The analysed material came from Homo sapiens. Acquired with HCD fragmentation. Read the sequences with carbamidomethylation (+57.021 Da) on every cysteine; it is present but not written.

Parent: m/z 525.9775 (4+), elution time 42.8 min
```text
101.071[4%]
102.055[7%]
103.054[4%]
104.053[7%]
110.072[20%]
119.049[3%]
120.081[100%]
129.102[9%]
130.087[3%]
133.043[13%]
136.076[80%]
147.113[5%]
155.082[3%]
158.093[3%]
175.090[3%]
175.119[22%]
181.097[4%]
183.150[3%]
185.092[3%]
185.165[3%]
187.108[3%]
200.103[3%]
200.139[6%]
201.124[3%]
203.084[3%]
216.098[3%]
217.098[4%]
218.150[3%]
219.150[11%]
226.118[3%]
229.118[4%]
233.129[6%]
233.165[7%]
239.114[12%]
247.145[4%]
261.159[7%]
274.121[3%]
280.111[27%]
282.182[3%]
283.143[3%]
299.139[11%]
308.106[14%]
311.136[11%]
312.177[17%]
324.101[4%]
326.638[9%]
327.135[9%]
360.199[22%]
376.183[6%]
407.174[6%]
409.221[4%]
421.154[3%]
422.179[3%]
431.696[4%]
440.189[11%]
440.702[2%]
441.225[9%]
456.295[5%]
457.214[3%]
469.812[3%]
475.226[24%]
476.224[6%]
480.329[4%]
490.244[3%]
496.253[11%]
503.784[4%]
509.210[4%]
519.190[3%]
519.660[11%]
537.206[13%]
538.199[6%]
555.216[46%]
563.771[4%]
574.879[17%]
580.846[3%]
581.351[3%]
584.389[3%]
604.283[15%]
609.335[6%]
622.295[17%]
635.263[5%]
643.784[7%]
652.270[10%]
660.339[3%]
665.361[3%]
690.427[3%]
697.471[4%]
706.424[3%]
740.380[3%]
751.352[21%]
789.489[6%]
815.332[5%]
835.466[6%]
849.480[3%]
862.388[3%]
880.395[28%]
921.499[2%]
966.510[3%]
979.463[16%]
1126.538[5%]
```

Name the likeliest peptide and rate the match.
HTSNDPYCFVEFYEHR
Est. probability: 99%

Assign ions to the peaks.
120.081 immonium F; 136.076 immonium Y; 555.216 b5; 880.395 y6; 280.111 int CF-CO; 175.119 y1; 751.352 y5; 110.072 immonium H; 312.177 y2; 979.463 y7; 604.283 y4; 308.106 int CF; 133.043 immonium C(cam); 537.206 b5-H2O; 239.114 b2; 440.189 b4; 219.150 int FV-CO; 652.270 b6; 441.225 y3; 326.638 b6^2; 643.784 y9^2; 102.055 immonium E; 407.174 int CFV; 376.183 y5^2; 1126.538 y8; 815.332 b7; 431.696 y6-H2O^2; 563.771 y8^2; 247.145 int FV; 324.101 int YC; 229.118 int VE; 201.124 int VE-CO; 422.179 b4-H2O; 862.388 y6-H2O; 421.154 int PYC; 158.093 y1-NH3; 440.702 y6^2

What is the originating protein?
Nucleolysin TIAR (TIAL1, Q01085), residues 44 to 59.

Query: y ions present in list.
y1, y2, y3, y4, y5, y6, y7, y8 and y9.